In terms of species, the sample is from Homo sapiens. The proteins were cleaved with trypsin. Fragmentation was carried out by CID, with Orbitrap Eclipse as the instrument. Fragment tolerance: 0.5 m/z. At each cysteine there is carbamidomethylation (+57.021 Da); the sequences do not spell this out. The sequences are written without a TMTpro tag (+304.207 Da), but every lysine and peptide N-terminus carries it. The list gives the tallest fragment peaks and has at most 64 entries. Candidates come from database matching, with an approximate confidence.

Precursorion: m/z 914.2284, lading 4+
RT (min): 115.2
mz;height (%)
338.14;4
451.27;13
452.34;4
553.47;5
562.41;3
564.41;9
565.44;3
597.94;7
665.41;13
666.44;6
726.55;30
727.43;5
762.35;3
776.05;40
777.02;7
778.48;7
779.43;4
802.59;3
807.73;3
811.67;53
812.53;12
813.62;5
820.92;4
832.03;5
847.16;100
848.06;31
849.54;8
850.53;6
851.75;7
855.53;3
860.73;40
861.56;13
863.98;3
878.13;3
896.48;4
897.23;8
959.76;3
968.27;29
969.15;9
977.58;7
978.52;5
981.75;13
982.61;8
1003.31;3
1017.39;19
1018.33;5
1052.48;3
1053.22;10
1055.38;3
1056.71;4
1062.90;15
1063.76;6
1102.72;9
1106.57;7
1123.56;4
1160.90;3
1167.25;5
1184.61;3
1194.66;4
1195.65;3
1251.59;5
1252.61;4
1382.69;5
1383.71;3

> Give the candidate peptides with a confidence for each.
QEEAFTLAQEVAALEPTDDNSLQALTILYR
Posterior probability: 0.99

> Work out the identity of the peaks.
338.14 y2 +YR; 451.27 y3 +L; 564.41 y4 +I; 665.41 y5 +T; 778.48 y6 +L; 849.54 y7 +A; 977.58 y8 +Q; 860.73 y15++; 981.75 y17++ +LE; 1017.39 y18++ +A; 1052.48 y19++ +A; 562.41 b2 +QE; 762.35 b4 +EA; 1123.56 b7 +FTL; 1194.66 b8 +A; 726.55 b10++ +QE; 776.05 b11++ +V; 847.16 b13++ +AA; 968.27 b15++ +LE; 1106.57 b7-NH3; 811.67 b12++ or y14++; 452.34 y3 iso1; 565.44 y4 iso1; 666.44 y5 iso1; 779.43 y6 iso1; 978.52 y8 iso1; 1195.65 b8 iso1

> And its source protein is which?
N-alpha-acetyltransferase 25, NatB auxiliary subunit (NAA25, Q14CX7), residues 61 to 90.

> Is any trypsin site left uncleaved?
Zero missed sites.